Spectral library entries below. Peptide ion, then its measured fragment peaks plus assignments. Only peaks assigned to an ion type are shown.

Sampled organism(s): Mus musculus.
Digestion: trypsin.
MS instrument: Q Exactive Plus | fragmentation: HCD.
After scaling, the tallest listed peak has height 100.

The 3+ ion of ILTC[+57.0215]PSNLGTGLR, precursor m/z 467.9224
112.087;3.0 [imm. R-NH3]
133.043;7.9 [imm. C(cam)]
143.118;8.5 [int. LG-CO]
157.097;7.2 [int. PS-CO]
158.092;6.9 [y1-NH3]
159.076;3.4 [int. GT]
171.112;5.3 [int. LG]
175.119;26.3 [y1]
185.092;4.4 [int. PS]
187.144;7.5 [int. LT-CO]
197.128;3.7 [int. LT-H2O]
199.180;38.5 [a2]
200.139;9.7 [int. NL-CO]
215.138;4.9 [int. LT]
227.175;21.4 [b2]
228.134;4.0 [int. NL]
234.090;4.8 [int. TC[+57.0215]-CO]
243.146;4.2 [y5-H2O²⁺]
262.085;15.5 [int. TC[+57.0215]]
281.123;5.7 [int. PSN-H2O]
288.203;5.5 [y2]
299.137;21.5 [int. PSN]
310.212;4.5 [b3-H2O]
328.223;3.8 [b3]
345.222;21.7 [y3]
357.159;6.2 [int. LTC[+57.0215]-H2O]
375.169;4.2 [int. LTC[+57.0215]]
412.218;6.9 [int. PSNL]
446.271;23.9 [y4]
448.750;3.9 [y9-H2O²⁺]
459.164;2.9 [int. C[+57.0215]PSN]
470.243;8.0 [b4-H2O]
485.283;22.1 [y5-H2O]
488.251;10.3 [b4]
503.293;100.0 [y5]
598.365;6.6 [y6-H2O]
616.377;16.8 [y6]
654.326;4.0 [b6-H2O]
712.409;5.0 [y7-H2O]
713.398;4.3 [y7-NH3]
730.419;11.3 [y7]
768.371;6.5 [b7-H2O]
769.358;5.2 [b7-NH3]
786.381;6.6 [b7]
799.447;4.4 [y8-H2O]
800.430;4.2 [y8-NH3]
817.450;5.0 [y8]
896.492;13.6 [y9-H2O]
914.504;17.4 [y9]
ID confidence: 99%